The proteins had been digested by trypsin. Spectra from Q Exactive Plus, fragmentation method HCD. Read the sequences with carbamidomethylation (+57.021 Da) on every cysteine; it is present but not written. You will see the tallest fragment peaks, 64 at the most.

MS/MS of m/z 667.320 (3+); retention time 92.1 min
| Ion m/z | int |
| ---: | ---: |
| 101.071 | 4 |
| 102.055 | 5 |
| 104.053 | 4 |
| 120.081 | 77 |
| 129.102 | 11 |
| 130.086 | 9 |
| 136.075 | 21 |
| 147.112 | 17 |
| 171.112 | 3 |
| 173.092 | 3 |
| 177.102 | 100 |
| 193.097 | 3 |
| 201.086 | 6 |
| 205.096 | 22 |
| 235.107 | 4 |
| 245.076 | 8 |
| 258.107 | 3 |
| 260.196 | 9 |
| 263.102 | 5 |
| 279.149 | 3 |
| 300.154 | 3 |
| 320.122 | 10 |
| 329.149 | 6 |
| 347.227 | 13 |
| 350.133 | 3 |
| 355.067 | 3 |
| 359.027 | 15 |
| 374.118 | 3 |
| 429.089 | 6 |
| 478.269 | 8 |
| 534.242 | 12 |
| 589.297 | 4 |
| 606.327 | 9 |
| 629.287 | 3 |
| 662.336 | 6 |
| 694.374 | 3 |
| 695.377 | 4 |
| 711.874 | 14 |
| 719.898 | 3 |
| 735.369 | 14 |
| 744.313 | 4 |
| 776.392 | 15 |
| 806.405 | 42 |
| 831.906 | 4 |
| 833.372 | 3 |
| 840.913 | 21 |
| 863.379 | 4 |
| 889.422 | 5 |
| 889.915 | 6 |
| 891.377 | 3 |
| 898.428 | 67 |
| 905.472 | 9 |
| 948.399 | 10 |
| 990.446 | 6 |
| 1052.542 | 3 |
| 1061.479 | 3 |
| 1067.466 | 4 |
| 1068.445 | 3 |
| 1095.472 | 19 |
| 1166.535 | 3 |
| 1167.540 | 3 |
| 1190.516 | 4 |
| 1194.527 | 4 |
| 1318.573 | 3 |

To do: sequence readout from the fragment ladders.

Precursor m/z 667.320, charge 3+, neutral mass 1998.938 Da.

y ions read from the C-terminal end; the starting point is water plus a proton (19.018):
y1 147.112: +128.094 = K
y2 260.196: +113.084 = L/I
y3 347.227: +87.031 = S
y4 478.269: +131.042 = M
y5 606.327: +128.058 = Q
y6 735.369: +129.042 = E
y7 806.405: +71.036 = A
y8 905.472: +99.067 = V
y9 1052.542: +147.070 = F
Remaining mass between the last y ion and MH+: 947.40 = a stretch that the mass alone does not identify

Reading from the N-terminal end, the b series starts at a proton (1.007):
b2 205.096: +204.089 = a gap consistent with F + G
b3 320.122: +115.026 = D
b? 833.372: +513.250 = a stretch that the mass alone does not identify
b? 948.399: +115.027 = D
b? 1095.472: +147.073 = F
b? 1194.527: +99.055 = V

These singly charged ions give only part of the sequence: <gap 204.089>D<gap 513.250>DFVAEQMSLK. Mass does not tell L from I, so L stands for either.

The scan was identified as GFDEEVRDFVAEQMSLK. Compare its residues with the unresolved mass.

GF weighs 204.090, for the gap of 204.089.
EEVR weighs 513.255, for the gap of 513.250.
Its calculated mass is 1998.936 Da, and the precursor gives 1998.938.

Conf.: almost certain, 99%
What each peak is: 101.071 -> imm(Q), 102.055 -> imm(E), 104.053 -> imm(M), 120.081 -> imm(F), 129.102 -> y1-H2O, 130.086 -> y1-NH3, 147.112 -> y1, 171.112 -> VA internal, 173.092 -> AE-CO internal, 177.102 -> a2, 201.086 -> AE internal, 205.096 -> b2, 235.107 -> FD-CO internal, 245.076 -> DE internal, 258.107 -> EQ internal, 260.196 -> y2, 263.102 -> FD internal, 300.154 -> VAE internal, 320.122 -> b3, 347.227 -> y3, 374.118 -> DEE internal, 478.269 -> y4, 589.297 -> y5-NH3, 606.327 -> y5, 662.336 -> y11^2, 711.874 -> y12^2, 735.369 -> y6, 776.392 -> y13^2, 806.405 -> y7, 831.906 -> y14-H2O^2, 833.372 -> b7, 840.913 -> y14^2, 889.422 -> y15-H2O^2, 889.915 -> y15-NH3^2, 898.428 -> y15^2, 905.472 -> y8, 948.399 -> b8, 1052.542 -> y9, 1095.472 -> b9, 1194.527 -> b10